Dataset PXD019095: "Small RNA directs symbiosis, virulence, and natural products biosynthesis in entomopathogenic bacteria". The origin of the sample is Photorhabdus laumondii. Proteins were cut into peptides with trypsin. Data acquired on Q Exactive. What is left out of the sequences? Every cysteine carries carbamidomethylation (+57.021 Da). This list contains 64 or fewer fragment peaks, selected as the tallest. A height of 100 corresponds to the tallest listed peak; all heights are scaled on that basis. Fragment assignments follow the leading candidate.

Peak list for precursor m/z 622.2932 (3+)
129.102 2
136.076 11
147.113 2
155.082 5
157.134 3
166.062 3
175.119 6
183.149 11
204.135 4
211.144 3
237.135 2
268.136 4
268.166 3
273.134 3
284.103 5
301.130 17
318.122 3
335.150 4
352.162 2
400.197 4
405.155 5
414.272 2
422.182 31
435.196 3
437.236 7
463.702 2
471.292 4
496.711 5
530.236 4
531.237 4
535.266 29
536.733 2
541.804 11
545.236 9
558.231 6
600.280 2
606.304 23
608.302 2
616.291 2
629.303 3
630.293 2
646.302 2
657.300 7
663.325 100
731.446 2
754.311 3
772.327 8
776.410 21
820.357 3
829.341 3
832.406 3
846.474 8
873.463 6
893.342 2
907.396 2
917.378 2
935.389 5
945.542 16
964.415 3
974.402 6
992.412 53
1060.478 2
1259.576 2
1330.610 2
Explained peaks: y1 = 175.119 | y2 = 335.150 | y3 = 422.182 | y4 = 535.266 | y4 2+ = 268.136 | y5 = 606.304 | y6 = 663.325 | y7 = 776.410 | y8 = 873.463 | y8 2+ = 437.236 | b5 = 558.231 | b6 = 657.300 | b7 = 772.327 | b8 = 935.389 | b9 = 992.412 | b9 2+ = 496.711 | b10 2+ = 545.236 | b12 = 1259.576 | b12 2+ = 630.293 | b13 = 1330.610 | y2-NH3 = 318.122 | y3-NH3 = 405.155 | y6-NH3 = 646.302 | b7-H2O = 754.311 | b8-H2O = 917.378 | b9-H2O = 974.402 | a5 = 530.236 | a6 = 629.303 | a8 = 907.396 | a9 = 964.415 | precursor-H2O 3+ = 616.291 | internal GP = 155.082 | internal PL-CO = 183.149 | internal PL = 211.144 | internal HV = 237.135 | internal GPL = 268.166 | internal HVD = 352.162 | Y immonium = 136.076
Proposed peptide: GDTFHVDYGPLGAISCR (0.99)
PTMs: only the fixed ones; Formula: C81H121N23O26S; Monoisotopic mass: 1863.8574 Da; Protein's organism: Photorhabdus laumondii; Measured neutral mass: 1863.858 Da